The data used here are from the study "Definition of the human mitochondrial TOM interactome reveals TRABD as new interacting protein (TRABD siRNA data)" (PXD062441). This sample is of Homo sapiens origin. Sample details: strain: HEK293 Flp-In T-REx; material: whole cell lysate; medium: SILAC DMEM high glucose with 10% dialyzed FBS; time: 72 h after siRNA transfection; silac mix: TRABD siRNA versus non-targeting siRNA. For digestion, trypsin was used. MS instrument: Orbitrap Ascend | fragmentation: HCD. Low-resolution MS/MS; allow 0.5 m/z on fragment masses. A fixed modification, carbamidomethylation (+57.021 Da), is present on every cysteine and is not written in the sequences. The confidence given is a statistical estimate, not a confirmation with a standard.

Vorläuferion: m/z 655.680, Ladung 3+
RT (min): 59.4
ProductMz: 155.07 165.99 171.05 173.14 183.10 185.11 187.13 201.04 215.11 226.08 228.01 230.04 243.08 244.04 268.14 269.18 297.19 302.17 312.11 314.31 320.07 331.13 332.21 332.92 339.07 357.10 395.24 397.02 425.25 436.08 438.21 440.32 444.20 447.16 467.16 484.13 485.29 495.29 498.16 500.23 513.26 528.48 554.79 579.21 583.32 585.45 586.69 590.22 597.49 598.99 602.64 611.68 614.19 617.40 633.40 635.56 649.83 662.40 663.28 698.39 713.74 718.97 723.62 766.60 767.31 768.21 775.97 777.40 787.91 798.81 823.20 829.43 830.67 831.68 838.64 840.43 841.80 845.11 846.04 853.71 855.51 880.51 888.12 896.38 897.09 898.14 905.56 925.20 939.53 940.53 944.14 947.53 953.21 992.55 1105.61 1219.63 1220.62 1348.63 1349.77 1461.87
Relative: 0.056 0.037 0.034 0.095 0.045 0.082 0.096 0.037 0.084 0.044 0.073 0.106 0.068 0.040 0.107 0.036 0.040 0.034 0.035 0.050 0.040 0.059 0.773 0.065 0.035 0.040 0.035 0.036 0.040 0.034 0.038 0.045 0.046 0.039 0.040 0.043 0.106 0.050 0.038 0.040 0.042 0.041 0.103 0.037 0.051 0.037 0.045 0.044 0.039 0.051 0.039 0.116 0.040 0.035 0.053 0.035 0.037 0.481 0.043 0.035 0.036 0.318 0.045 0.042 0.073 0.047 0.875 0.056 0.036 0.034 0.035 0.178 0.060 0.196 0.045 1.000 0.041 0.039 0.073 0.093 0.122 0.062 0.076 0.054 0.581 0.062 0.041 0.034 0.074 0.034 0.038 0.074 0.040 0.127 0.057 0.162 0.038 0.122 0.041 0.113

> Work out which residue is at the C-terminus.
Arginine, written R.

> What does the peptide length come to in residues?
The peptide has 17 residues.

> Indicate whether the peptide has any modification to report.
Yes, this peptide has a heavy SILAC label on R10 and a heavy SILAC label on R17.

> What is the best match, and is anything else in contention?
* ATLENITNLR[Label:13C(6)15N(4)]PVGEDFR[Label:13C(6)15N(4)] (prob. 0.99)

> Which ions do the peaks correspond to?
185.11 -> y1, 332.21 -> y2, 447.16 -> y3, 633.40 -> y5, 829.43 -> y7, 554.79 -> y9^2, 611.68 -> y10^2, 662.40 -> y11^2, 718.97 -> y12^2, 775.97 -> y13^2, 840.43 -> y14^2, 897.09 -> y15^2, 947.53 -> y16^2, 173.14 -> b2, 617.40 -> b11^2, 831.68 -> y14-H2O^2, 155.07 -> b2-H2O, 268.14 -> b3-H2O

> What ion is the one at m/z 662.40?
The ion y11^2 gives the peak at m/z 662.40; it corresponds to the last 11 residues (TNLRPVGEDFR), charge 2+.